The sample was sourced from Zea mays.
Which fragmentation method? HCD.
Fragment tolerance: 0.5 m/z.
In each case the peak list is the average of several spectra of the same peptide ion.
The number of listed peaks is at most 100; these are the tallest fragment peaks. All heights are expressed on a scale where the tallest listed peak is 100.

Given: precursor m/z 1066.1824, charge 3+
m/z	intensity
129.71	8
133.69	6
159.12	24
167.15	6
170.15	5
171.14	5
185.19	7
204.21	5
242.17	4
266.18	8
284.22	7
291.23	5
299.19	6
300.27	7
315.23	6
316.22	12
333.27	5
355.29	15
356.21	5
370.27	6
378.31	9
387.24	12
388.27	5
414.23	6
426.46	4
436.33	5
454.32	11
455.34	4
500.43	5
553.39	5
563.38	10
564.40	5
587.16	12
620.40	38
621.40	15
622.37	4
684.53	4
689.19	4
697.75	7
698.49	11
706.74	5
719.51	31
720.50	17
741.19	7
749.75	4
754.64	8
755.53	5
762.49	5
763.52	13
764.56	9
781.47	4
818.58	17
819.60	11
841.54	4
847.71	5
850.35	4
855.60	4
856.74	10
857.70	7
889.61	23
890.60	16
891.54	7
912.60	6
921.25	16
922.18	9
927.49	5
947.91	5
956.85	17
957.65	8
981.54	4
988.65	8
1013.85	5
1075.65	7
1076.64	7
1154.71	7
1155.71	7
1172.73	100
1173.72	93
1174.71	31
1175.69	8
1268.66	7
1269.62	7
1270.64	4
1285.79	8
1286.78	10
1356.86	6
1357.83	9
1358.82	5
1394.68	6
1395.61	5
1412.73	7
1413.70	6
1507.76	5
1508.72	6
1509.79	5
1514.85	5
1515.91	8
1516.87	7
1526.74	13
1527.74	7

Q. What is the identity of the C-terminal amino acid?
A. Lysine, i.e. K.

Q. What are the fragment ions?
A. 291.23 = y3+ +SGK | 378.31 = y4+ +S | 563.38 = y6+ +GQ | 620.40 = y7+ +G | 719.51 = y8+ +V | 818.58 = y9+ +V | 889.61 = y10+ +A | 988.65 = y11+ +V | 1075.65 = y12+ +S | 1172.73 = y13+ +P | 587.16 = y13++ | 1285.79 = y14+ +L | 1356.86 = y15+ +A | 333.27 = b3+ +AC[Carbamidomethyl]T | 1268.66 = b14+ | 1412.73 = b16+ +GS | 763.52 = b17++ +L | 856.74 = b18++ +W | 921.25 = b19++ +E | 1155.71 = y13-NH3+ | 315.23 = b3-H2O+ | 316.22 = b3-NH3+ | 1394.68 = b16-H2O+ | 1507.76 = b17-H2O+ | 956.85 = b20++ or y20-NH3++ | 159.12 = W immonium | 564.40 = y6+ M+1 | 621.40 = y7+ M+1 | 720.50 = y8+ M+1 | 819.60 = y9+ M+1 | 890.60 = y10+ M+1 | 1173.72 = y13+ M+1 | 1395.61 = b16-H2O+ M+1 | 1413.70 = b16+ M+1

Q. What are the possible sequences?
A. AC[Carbamidomethyl]TVLGDHGGGGGEGSLWEALPSVAVVGGQSSGK
Match confidence: 99%
Not ruled out: none found